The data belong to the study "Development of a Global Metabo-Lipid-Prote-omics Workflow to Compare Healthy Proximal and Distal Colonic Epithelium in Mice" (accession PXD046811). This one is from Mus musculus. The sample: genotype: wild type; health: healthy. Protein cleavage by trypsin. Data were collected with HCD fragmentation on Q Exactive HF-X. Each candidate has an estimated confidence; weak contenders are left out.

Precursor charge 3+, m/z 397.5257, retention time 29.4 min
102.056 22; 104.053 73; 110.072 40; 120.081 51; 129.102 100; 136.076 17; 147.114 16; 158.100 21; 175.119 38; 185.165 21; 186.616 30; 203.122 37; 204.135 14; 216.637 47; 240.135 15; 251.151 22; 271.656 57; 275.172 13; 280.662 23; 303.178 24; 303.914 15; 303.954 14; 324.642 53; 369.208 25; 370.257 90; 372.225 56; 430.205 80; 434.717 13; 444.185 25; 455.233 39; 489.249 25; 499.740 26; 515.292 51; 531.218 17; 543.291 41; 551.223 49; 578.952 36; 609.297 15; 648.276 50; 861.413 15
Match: RSEGLPSEC[Carbamidomethyl]R [0.90]
Calculated mass: 1189.5510 Da | Mass error: +3.6 ppm | Explained intensity: 27% | Cleavages seen: 4 of 9 | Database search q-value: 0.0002 | Source protein: Homeodomain-only protein (Hopx, Q8R1H0) | Location: 60-69 | Neutral mass: 1189.555 Da
Peaks accounted for:
mz,ion
175.119,y(1)
551.223,y(4)
648.276,y(5)
324.642,y(5)++
430.205,b(4)
543.291,b(5)
515.292,a(5)
102.056,immonium E